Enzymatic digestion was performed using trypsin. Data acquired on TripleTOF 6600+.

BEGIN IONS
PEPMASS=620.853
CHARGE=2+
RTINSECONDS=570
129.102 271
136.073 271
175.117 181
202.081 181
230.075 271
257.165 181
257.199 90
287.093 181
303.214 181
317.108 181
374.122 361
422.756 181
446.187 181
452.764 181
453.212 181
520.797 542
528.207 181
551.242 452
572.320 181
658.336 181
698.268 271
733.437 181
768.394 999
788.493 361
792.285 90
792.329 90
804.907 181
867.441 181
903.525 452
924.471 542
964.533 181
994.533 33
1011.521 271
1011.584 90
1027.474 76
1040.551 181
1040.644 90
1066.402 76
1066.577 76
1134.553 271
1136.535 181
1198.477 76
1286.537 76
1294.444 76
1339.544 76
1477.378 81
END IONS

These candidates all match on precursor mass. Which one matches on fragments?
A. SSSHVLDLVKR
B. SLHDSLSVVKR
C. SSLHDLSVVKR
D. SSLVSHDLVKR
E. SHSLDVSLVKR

B fits best. Matched fragment ions of the b and y series: 3 for A, 7 for B, 3 for C, 3 for D and 3 for E.

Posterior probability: 90%
Could also be: SIHDSLSVVKR, 10%
Matched peaks for the leading candidate:
175.117  y1
303.214  y2
453.212  b4
520.797  y9^2+
788.493  y7
903.525  y8
1066.577  b10